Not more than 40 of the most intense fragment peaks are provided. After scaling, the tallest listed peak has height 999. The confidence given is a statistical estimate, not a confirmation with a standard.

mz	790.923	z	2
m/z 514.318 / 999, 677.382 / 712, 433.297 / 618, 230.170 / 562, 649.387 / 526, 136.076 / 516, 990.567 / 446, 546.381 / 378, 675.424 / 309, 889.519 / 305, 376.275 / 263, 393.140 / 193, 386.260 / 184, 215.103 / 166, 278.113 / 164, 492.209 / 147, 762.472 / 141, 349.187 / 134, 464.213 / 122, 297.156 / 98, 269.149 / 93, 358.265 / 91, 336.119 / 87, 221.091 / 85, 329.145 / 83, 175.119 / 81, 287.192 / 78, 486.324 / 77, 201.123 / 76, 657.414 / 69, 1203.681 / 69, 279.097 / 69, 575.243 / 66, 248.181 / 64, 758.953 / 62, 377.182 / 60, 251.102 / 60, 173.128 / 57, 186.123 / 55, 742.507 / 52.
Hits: {"VDYGGVTVDELGK(tmt)": 0.99}
PTMs: a TMT 6/10/11-plex tag on K13
Bonds covered: 9 of 12
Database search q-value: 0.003
Protein: Phosphatidylethanolamine-binding protein 1 (Pebp1, P31044)
Residues: 27-39
Organism: Rattus norvegicus
Ions assigned: 136.076 is Imm-Y; 215.103 is b2; 230.170 is cleaved tag; 278.113 is int YGG; 336.119 is int DYG; 358.265 is y1-H2O; 376.275 is y1; 377.182 is int YGGV; 393.140 is int DYGG; 433.297 is y2; 464.213 is a5; 492.209 is b5; 546.381 is y3; 657.414 is y4-H2O; 675.424 is y4; 889.519 is y6; 990.567 is y7; 1203.681 is y10

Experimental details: Sampled organism(s): Rattus norvegicus. The study asks how glucose stimulation changes protein phosphorylation and kinase activity over time in insulin-secreting rat beta-cells. INS-1E cells were exposed to high glucose (16.7 mM) or kept at low glucose (2.5 mM) for 5, 30 and 60 min. Samples were TMT10plex-multiplexed, so each run holds several conditions, and both phospho-enriched and non-enriched fractions were analysed. Sample details: strain: INS-1E; material: cell lysate; medium: Krebs-Ringer bicarbonate HEPES buffer; multiplexed conditions: high glucose 16.7 mM and low glucose 2.5 mM at 5, 30 and 60 min. Digestion protease: trypsin. Instrument = LTQ Orbitrap Elite.